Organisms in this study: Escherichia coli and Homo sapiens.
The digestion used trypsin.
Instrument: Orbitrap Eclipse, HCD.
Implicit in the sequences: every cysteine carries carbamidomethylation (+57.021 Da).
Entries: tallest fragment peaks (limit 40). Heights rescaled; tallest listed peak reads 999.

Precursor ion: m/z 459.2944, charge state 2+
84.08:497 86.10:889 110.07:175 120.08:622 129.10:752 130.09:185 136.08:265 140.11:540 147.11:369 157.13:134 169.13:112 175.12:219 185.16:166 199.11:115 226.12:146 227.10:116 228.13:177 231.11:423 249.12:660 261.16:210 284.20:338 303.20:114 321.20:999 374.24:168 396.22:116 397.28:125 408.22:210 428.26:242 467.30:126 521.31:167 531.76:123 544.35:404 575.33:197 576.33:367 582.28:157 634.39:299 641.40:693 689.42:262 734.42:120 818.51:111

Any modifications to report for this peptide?
Yes. Mods: propionylation on K2.

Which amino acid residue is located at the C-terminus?
Residue: lysine (K).

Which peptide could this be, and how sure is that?
1. VK[Propionyl]ILFNK: very likely

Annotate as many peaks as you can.
147.11 = y1; 261.16 = y2; 408.22 = y3; 521.31 = y4; 634.39 = y5; 818.51 = y6; 284.20 = b2; 397.28 = b3; 129.10 = y1-H2O; 130.09 = y1-NH3; 84.08 = imm K-NH3; 86.10 = imm L/I; 120.08 = imm F